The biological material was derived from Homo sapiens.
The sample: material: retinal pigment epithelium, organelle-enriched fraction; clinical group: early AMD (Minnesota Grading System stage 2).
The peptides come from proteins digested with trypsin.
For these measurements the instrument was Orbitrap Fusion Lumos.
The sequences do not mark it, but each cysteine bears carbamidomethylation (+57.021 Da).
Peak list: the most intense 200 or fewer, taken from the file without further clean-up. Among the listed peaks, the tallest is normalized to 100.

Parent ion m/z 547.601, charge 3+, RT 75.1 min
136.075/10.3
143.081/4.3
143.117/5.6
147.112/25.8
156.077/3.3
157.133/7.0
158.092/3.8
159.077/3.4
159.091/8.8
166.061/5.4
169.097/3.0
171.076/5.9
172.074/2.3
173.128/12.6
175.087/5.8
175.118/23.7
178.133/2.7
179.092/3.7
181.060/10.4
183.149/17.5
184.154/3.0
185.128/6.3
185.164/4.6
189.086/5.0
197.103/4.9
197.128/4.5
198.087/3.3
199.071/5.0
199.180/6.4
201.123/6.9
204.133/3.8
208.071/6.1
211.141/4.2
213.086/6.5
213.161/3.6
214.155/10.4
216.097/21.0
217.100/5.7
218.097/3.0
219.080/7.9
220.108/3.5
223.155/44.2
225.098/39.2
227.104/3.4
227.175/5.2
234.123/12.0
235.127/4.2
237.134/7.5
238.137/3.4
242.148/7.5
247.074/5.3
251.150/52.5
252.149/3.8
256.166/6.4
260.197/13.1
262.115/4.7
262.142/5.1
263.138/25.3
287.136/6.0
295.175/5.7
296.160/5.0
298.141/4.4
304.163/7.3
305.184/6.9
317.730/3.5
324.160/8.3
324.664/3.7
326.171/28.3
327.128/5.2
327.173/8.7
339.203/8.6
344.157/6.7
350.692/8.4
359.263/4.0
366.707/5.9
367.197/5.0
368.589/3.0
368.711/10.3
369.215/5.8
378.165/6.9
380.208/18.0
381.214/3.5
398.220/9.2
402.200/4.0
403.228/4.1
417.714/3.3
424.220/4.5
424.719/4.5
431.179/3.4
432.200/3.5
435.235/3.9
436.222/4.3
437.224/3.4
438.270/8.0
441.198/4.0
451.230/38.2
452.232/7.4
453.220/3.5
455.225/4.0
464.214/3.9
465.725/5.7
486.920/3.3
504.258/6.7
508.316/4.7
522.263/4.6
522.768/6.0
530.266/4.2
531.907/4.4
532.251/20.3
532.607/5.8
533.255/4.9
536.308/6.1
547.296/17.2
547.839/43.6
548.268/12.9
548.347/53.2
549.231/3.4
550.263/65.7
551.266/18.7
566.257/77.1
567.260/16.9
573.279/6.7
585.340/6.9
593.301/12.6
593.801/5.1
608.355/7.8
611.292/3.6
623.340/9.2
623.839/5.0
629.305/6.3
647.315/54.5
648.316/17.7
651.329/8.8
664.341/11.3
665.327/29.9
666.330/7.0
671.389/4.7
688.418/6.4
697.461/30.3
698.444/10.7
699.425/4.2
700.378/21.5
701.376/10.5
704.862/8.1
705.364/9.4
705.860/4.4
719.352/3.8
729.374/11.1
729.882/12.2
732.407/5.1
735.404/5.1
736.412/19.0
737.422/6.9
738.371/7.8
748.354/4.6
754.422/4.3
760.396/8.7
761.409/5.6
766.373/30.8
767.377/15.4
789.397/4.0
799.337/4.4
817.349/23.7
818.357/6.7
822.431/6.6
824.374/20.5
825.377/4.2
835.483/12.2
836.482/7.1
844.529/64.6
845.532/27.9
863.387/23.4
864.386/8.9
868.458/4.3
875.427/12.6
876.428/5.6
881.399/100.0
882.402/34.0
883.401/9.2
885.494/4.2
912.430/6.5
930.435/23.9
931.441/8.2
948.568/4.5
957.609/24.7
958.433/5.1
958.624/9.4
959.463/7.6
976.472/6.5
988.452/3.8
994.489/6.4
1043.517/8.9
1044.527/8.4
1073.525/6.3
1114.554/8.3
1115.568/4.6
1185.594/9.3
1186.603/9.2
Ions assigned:
* 175.118 = y1
* 304.163 = y2
* 451.230 = y3
* 566.257 = y4
* 665.327 = y5
* 766.373 = y6
* 881.399 = y7
* 441.198 = y7²⁺
* 994.489 = y8
* 225.098 = b2
* 435.235 = b4
* 550.263 = b5
* 647.315 = b6
* 324.160 = b6²⁺
* 760.396 = b7
* 875.427 = b8
* 976.472 = b9
* 158.092 = y1-NH3
* 287.136 = y2-NH3
* 549.231 = y4-NH3
* 748.354 = y6-H2O
* 863.387 = y7-H2O
* 432.200 = y7-H2O²⁺
* 1073.525 = y9-H2O
* 651.329 = y11-H2O²⁺
* 532.251 = b5-H2O
* 629.305 = b6-H2O
* 197.103 = a2
* 732.407 = a7
* 326.171 = int. PLD
* 431.179 = int. DTVD
* 536.308 = int. PLDPI
* 324.664 = b6²⁺ M+1
* 327.173 = int. PLD M+1
* 452.232 = y3 M+1
* 533.255 = b5-H2O M+1
* 551.266 = b5 M+1
* 567.260 = y4 M+1
* 648.316 = b6 M+1
* 666.330 = y5 M+1
* 767.377 = y6 M+1
* 864.386 = y7-H2O M+1
* 876.428 = b8 M+1
* 882.402 = y7 M+1
* 883.401 = y7 M+2
Interpretation: SHPLDPIDTVDFER, probability 99%
Monoisotopic mass: 1639.7842 Da
Bond coverage: 11 of 13
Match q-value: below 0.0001
Source protein: Glutamine--tRNA ligase (QARS1, P47897)
Species: Homo sapiens
Measured neutral mass: 1639.781 Da
Apparently also in the isolation window: HLFPIQVIK, 2+, precursor 547.84. Ions: y1 147.112, b2 251.150, y2 260.197, y3 359.263, b3 398.220, b5 608.355, y6 697.461, b6 736.412, b7 835.483, y7 844.529, b8 948.568, y8 957.609